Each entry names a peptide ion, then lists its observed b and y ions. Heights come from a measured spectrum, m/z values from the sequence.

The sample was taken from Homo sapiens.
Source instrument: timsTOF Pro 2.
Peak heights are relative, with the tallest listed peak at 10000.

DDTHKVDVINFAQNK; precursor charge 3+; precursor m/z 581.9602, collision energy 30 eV
-----
Ion at 261.16, int. 6987 (y2);
Ion at 304.16, int. 3459 (y5(2+));
Ion at 361.19, int. 6543 (y6(2+));
Ion at 389.21, int. 8770 (y3);
Ion at 455.72, int. 7124 (b8(2+));
Ion at 460.25, int. 6440 (y4);
Ion at 469.17, int. 4109 (b4);
Ion at 512.26, int. 6646 (b9(2+));
Ion at 569.28, int. 5854 (b10(2+));
Ion at 597.26, int. 2876 (b5);
Ion at 607.32, int. 7261 (y5);
Ion at 638.36, int. 5308 (y11(2+));
Ion at 642.81, int. 5752 (b11(2+));
Ion at 678.33, int. 3665 (b12(2+));
Ion at 696.33, int. 3733 (b6);
Ion at 706.89, int. 3357 (y12(2+));
Ion at 721.36, int. 10000 (y6);
Ion at 757.41, int. 4761 (y13(2+));
Ion at 799.38, int. 4211 (b14(2+));
Ion at 811.36, int. 6304 (b7);
Ion at 834.45, int. 2534 (y7);
Ion at 910.43, int. 2910 (b8);
Ion at 933.52, int. 2568 (y8);
Ion at 1048.54, int. 4075 (y9)
-----

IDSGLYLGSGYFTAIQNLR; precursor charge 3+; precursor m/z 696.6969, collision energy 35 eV
-----
Ion at 316.15, int. 3088 (b3);
Ion at 357.72, int. 5854 (y6(2+));
Ion at 373.17, int. 5059 (b4);
Ion at 402.25, int. 2206 (y3);
Ion at 481.77, int. 4824 (y8(2+));
Ion at 486.26, int. 6030 (b5);
Ion at 530.30, int. 3823 (y4);
Ion at 635.33, int. 294 (y11(2+));
Ion at 643.39, int. 10000 (y5);
Ion at 649.32, int. 4824 (b6);
Ion at 714.43, int. 3411 (y6);
Ion at 762.40, int. 4766 (b7);
Ion at 815.47, int. 3147 (y7);
Ion at 819.42, int. 4766 (b8);
Ion at 930.49, int. 6089 (y17(2+));
Ion at 962.54, int. 2559 (y8);
Ion at 963.48, int. 2206 (b10);
Ion at 1125.61, int. 1030 (y9);
Ion at 1126.54, int. 2500 (b11);
Ion at 1182.63, int. 2500 (y10);
Ion at 1326.68, int. 2705 (y12)
-----

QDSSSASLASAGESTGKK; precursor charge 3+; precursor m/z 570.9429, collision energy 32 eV
-----
Ion at 432.72, int. 6650 (y9(2+));
Ion at 576.23, int. 1578 (b6);
Ion at 603.82, int. 7227 (y13(2+));
Ion at 647.34, int. 10000 (y14(2+));
Ion at 649.35, int. 4929 (y6);
Ion at 663.26, int. 2917 (b7);
Ion at 706.37, int. 4546 (y7);
Ion at 734.37, int. 6509 (y16(2+));
Ion at 777.41, int. 7178 (y8);
Ion at 864.44, int. 7227 (y9);
Ion at 934.41, int. 1292 (b10);
Ion at 935.48, int. 3254 (y10);
Ion at 1135.60, int. 5791 (y12)
-----

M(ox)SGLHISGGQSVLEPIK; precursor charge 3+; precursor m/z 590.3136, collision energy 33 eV
-----
Ion at 260.20, int. 5430 (y2);
Ion at 271.62, int. 3499 (b5(2+));
Ion at 300.19, int. 2382 (y5(2+));
Ion at 349.73, int. 4292 (y6(2+));
Ion at 357.25, int. 3413 (y3);
Ion at 393.24, int. 4248 (y7(2+));
Ion at 400.19, int. 2576 (b8(2+));
Ion at 405.18, int. 558 (b4);
Ion at 485.78, int. 3154 (y9(2+));
Ion at 486.29, int. 2876 (y4);
Ion at 492.73, int. 2705 (b10(2+));
Ion at 536.25, int. 2168 (b11(2+));
Ion at 542.24, int. 2832 (b5);
Ion at 599.38, int. 10000 (y5);
Ion at 614.35, int. 944 (y12(2+));
Ion at 642.32, int. 3325 (b13(2+));
Ion at 655.32, int. 2296 (b6);
Ion at 698.44, int. 1974 (y6);
Ion at 742.36, int. 4033 (b7);
Ion at 767.93, int. 3625 (y15(2+));
Ion at 785.48, int. 5151 (y7);
Ion at 799.38, int. 2061 (b8);
Ion at 811.45, int. 3669 (y16(2+));
Ion at 856.40, int. 2532 (b9);
Ion at 913.54, int. 4377 (y8);
Ion at 970.56, int. 880 (y9);
Ion at 984.46, int. 1953 (b10);
Ion at 1027.58, int. 1781 (y10);
Ion at 1071.49, int. 2683 (b11);
Ion at 1114.61, int. 1331 (y11)
-----

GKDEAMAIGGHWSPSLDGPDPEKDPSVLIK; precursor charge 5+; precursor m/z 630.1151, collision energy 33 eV
-----
Ion at 472.35, int. 4424 (y4);
Ion at 501.23, int. 4136 (b5);
Ion at 559.38, int. 5864 (y5);
Ion at 563.33, int. 5322 (y10(2+));
Ion at 620.84, int. 833 (y11(2+));
Ion at 627.29, int. 3975 (b12(2+));
Ion at 632.27, int. 5928 (b6);
Ion at 656.43, int. 3845 (y6);
Ion at 669.37, int. 4102 (y12(2+));
Ion at 670.81, int. 4583 (b13(2+));
Ion at 697.88, int. 4326 (y13(2+));
Ion at 703.31, int. 2372 (b7);
Ion at 755.39, int. 10000 (y14(2+));
Ion at 762.85, int. 3718 (b15(2+));
Ion at 771.46, int. 3462 (y7);
Ion at 816.39, int. 3076 (b8);
Ion at 876.90, int. 4392 (b17(2+));
Ion at 903.98, int. 6025 (y17(2+));
Ion at 1011.45, int. 3557 (b20(2+));
Ion at 1040.53, int. 1538 (y19(2+));
Ion at 1067.49, int. 3525 (b11);
Ion at 1253.57, int. 2500 (b12);
Ion at 1437.66, int. 3301 (b14)
-----